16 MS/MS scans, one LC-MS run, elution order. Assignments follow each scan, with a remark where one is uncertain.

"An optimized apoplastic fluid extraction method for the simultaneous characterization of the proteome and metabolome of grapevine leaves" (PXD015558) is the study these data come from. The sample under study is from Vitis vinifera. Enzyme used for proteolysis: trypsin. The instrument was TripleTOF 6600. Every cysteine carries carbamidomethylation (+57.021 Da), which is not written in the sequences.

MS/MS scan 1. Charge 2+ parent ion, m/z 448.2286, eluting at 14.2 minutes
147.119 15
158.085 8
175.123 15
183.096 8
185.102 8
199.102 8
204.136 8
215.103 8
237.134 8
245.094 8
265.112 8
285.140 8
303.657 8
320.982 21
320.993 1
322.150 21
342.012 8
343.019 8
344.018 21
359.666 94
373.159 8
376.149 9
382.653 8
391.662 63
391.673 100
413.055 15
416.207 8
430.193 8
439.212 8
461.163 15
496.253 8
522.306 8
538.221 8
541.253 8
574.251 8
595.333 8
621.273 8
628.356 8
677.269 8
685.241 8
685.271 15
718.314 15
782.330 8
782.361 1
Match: unknown

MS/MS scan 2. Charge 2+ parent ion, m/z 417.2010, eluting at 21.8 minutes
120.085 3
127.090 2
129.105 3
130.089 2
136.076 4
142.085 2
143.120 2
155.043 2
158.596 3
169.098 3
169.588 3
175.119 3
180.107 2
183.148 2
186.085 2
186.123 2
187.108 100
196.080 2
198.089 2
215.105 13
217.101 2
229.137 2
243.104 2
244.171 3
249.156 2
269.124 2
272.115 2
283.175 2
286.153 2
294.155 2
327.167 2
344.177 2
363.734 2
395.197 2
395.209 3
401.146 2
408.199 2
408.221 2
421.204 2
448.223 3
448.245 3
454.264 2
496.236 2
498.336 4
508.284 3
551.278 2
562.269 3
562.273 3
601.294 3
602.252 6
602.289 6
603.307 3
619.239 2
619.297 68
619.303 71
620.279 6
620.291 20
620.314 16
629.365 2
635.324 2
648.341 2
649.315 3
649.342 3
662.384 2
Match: DVGNSWR
Posterior probability: 55%
Competing matches: other, probability 45%
Fragment matches:
- y1, 175.119
- y3, 448.223
- y4, 562.273
- y5, 619.297
- b2, 215.105
- b3, 272.115
- y2-NH3, 344.177
- y5-H2O, 601.294
- y5-NH3, 602.252
- a2, 187.108
- prec-H2O++, 408.199
- y5 13C, 620.291

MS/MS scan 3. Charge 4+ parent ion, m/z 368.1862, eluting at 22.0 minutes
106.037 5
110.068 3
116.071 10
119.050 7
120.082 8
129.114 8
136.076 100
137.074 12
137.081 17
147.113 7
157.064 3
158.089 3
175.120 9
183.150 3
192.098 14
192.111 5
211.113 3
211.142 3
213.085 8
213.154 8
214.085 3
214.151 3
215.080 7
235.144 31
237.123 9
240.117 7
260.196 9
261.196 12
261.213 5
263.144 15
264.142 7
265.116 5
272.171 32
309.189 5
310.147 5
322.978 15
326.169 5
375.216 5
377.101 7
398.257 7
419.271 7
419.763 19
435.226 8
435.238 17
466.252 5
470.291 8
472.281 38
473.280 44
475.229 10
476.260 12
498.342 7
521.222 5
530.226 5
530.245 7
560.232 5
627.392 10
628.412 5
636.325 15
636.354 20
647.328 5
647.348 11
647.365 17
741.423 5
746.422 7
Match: none found

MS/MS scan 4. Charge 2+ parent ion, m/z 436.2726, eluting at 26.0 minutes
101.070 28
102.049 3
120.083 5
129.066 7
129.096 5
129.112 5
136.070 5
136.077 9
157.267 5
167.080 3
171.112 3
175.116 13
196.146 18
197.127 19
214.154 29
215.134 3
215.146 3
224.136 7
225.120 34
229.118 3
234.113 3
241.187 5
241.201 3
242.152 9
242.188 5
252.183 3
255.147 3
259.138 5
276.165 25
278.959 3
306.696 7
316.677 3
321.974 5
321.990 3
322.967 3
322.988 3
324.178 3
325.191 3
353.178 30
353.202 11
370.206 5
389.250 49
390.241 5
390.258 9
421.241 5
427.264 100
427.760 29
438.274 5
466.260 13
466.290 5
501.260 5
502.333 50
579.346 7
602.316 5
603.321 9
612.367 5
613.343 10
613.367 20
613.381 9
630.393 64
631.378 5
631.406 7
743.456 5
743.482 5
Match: QIQIITR
Posterior probability: 95%
Molecular formula: C38H70N12O11 | Explained intensity: 72% | Bonds covered: 6 of 6
Fragment matches:
- y1, 175.116
- y2, 276.165
- y3, 389.250
- y4, 502.333
- y5, 630.393
- y6, 743.482
- b2, 242.152
- b3, 370.206
- y2-NH3, 259.138
- y5-NH3, 613.367
- y5-H2O++, 306.696
- b2-H2O, 224.136
- b2-NH3, 225.120
- b3-NH3, 353.178
- b4-NH3, 466.260
- b5-NH3, 579.346
- a1, 101.070
- a2, 214.154
- prec-H2O++, 427.264
- prec-NH3++, 427.760
- imm. R, 129.112
- y3 13C, 390.258
- y5 13C, 631.406

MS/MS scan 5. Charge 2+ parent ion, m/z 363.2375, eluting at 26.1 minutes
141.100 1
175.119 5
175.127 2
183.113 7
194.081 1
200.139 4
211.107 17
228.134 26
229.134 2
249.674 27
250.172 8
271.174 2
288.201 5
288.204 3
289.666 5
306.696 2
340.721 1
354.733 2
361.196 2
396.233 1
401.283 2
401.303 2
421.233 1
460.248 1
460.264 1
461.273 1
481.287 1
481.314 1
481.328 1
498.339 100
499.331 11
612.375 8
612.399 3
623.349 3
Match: unknown

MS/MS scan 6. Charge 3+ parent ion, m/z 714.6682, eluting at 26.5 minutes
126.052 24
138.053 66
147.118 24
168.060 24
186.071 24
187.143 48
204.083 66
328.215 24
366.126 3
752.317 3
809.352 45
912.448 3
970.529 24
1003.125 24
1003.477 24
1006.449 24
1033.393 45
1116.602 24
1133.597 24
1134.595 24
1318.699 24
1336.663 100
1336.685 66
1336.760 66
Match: unassigned

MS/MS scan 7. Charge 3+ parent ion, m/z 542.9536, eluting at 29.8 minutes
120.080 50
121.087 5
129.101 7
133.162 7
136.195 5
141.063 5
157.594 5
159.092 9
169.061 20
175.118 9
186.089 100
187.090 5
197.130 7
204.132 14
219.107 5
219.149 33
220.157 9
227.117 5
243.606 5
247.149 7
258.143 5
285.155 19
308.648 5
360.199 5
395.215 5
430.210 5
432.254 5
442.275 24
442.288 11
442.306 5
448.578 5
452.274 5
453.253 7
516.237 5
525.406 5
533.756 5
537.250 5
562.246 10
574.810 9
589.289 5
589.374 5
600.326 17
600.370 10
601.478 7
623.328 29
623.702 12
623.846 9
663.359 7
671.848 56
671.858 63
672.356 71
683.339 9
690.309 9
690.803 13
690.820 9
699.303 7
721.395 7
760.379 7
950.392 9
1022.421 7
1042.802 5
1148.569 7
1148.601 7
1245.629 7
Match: GQVPPPFTLKDQDGK
Posterior probability: 80%
Competing matches: other, probability 20%
Fragment matches:
- y2, 204.132
- y5, 562.246
- y10, 1148.601
- y10++, 574.810
- y11, 1245.629
- y11++, 623.328
- y12++, 671.858
- y13++, 721.395
- b2, 186.089
- b3, 285.155
- y1-H2O, 129.101
- y4-NH3, 430.210
- y6-H2O, 672.356
- y12-NH3++, 663.359
- b2-NH3, 169.061
- VP internal, 197.130
- imm. F, 120.080
- b2 13C, 187.090

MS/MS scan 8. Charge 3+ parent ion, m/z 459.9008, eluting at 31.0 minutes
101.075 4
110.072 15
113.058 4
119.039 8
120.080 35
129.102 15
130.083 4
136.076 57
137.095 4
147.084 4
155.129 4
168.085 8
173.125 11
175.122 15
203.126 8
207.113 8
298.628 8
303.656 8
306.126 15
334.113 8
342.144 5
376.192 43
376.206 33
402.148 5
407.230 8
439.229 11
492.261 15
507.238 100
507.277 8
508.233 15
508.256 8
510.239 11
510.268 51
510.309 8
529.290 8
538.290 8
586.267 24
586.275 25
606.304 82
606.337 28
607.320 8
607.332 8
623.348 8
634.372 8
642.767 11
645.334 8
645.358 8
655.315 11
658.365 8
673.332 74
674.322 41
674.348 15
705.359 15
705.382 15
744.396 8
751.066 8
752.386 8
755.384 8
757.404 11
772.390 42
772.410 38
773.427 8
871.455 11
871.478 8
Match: HSLTAYVVMSNR
Posterior probability: 85%
Competing matches: other, probability 15%
Molecular formula: C59H96N18O18S | Explained intensity: 51% | Bonds covered: 7 of 11
Fragment matches:
- y1, 175.122
- y3, 376.192
- y4, 507.238
- y5, 606.304
- y5++, 303.656
- y6, 705.382
- b4, 439.229
- b5, 510.268
- b6, 673.332
- b7, 772.390
- b8, 871.478
- b5-H2O, 492.261
- b6-H2O, 655.315
- a6, 645.334
- a7, 744.396
- imm. H, 110.072
- imm. Y, 136.076
- y4 13C, 508.233

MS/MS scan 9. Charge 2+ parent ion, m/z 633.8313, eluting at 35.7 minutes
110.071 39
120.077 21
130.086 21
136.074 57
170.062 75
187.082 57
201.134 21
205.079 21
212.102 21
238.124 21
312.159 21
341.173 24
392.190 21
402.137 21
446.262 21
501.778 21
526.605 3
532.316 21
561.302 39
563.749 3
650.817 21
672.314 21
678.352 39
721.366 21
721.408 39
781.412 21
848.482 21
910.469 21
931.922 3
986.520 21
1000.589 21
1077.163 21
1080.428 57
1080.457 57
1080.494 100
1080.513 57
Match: no reliable match

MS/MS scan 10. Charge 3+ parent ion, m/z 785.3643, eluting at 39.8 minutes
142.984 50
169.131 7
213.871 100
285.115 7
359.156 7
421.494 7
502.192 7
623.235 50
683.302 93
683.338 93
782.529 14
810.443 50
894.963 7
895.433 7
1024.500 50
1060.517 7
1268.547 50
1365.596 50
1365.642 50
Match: SFDDTGLGPVPSSWKGECETGK
Posterior probability: 60%
Competing matches: other, probability 40%
Fragment matches:
- y11, 1268.547
- y12, 1365.596
- y12++, 683.302
- y17++, 894.963
- y20++, 1060.517
- b6, 623.235

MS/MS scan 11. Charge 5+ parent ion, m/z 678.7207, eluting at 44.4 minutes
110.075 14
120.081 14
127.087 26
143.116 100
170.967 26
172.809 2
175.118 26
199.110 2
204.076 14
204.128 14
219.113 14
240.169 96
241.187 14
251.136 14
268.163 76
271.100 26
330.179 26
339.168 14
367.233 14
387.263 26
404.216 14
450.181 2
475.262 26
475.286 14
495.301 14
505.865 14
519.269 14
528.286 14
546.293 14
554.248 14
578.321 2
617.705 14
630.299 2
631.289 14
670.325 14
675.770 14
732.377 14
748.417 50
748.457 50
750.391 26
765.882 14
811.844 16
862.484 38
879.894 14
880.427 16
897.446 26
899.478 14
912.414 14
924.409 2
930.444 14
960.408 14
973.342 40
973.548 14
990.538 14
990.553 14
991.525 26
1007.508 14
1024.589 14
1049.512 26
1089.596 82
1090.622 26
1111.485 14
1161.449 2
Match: SPRDDDGHGSHTSTTAVGSAVEGASLFGFAAGTAR
Posterior probability: 90%
Molecular formula: C141H217N45O53 | Explained intensity: 19% | Bonds covered: 9 of 34
Fragment matches:
- y1, 175.118
- y4, 404.216
- y5, 475.262
- y6, 546.293
- y8, 750.391
- y9, 897.446
- b11, 1161.449
- b16++, 811.844
- b23++, 1111.485
- y3-NH3, 330.179
- y6-H2O, 528.286
- y8-H2O, 732.377
- y9-NH3, 880.427
- b19-H2O++, 924.409
- b20-NH3++, 960.408
- imm. F, 120.081

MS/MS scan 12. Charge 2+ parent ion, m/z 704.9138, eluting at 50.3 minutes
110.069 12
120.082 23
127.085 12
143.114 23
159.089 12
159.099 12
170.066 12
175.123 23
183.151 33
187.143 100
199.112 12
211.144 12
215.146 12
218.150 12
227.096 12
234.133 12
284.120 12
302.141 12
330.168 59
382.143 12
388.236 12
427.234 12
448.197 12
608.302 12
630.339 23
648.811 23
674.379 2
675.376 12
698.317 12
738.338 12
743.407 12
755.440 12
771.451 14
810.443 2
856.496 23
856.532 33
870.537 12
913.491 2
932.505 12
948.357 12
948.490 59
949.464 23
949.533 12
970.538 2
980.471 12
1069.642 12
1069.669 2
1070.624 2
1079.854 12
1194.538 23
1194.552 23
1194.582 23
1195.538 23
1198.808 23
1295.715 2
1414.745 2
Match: IPEGGVLLLENVR
Posterior probability: 90%
Molecular formula: C63H109N17O19 | Explained intensity: 16% | Bonds covered: 7 of 12
Fragment matches:
- y1, 175.123
- y3, 388.236
- y5, 630.339
- y7, 856.532
- y10, 1069.642
- y12, 1295.715
- b2, 211.144
- a2, 183.151

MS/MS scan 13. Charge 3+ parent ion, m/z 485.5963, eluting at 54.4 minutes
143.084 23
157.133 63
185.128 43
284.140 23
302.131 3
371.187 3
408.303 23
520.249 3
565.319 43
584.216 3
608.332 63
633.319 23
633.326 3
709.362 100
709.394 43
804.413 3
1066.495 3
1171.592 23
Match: AIVSDFITSLSSSK
Posterior probability: 90%
Molecular formula: C64H107N15O23 | Explained intensity: 60% | Bonds covered: 5 of 13
Fragment matches:
- y6, 608.332
- y7, 709.362
- y11, 1171.592
- b2, 185.128
- b6, 633.326
- a2, 157.133
- VSD internal, 302.131

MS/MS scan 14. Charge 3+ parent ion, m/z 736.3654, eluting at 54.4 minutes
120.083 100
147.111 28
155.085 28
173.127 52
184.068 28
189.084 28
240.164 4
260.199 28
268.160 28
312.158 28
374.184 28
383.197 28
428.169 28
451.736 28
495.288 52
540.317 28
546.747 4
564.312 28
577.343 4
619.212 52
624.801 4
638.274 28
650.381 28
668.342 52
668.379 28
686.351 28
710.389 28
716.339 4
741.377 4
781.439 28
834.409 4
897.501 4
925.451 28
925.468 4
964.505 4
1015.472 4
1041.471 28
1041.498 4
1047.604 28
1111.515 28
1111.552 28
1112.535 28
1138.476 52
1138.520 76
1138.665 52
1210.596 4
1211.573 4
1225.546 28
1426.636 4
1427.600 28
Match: LSEAPGLINSSPYEDGWMIK
Posterior probability: 90%
Molecular formula: C99H151N23O32S | Explained intensity: 32% | Bonds covered: 7 of 19
Fragment matches:
- y1, 147.111
- y2, 260.199
- y8, 1041.471
- y9, 1138.520
- y10, 1225.546
- y12, 1426.636
- b7, 668.379
- b8, 781.439
- b3-H2O, 312.158
- b4-H2O, 383.197
- b10-H2O, 964.505
- a2, 173.127
- PGLIN internal, 495.288

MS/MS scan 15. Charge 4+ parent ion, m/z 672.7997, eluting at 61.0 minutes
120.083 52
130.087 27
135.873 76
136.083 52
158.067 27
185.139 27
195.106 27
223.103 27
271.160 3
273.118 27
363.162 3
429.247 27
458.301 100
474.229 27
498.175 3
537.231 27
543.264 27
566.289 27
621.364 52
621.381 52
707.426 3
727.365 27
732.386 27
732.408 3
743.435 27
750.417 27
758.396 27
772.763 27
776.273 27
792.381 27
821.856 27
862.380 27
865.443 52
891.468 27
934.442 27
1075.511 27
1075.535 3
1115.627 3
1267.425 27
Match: unassigned

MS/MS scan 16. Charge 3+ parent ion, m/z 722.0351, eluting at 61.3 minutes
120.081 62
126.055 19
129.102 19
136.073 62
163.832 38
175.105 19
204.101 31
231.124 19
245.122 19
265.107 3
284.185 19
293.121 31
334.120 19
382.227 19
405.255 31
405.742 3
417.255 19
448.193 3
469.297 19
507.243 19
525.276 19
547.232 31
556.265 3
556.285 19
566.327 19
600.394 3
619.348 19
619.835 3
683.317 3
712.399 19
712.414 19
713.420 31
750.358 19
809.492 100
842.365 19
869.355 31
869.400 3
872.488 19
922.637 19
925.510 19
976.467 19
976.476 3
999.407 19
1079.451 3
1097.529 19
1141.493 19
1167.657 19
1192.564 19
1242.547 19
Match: YEFGWWEPFLPPGSVKPK
Posterior probability: 60%
Competing matches: other, probability 40%
Fragment matches:
- y7, 712.414
- y8, 809.492
- y8++, 405.255
- b2, 293.121
- b5, 683.317
- b6, 869.355
- b9, 1242.547
- y1-H2O, 129.102
- imm. F, 120.081
- imm. Y, 136.073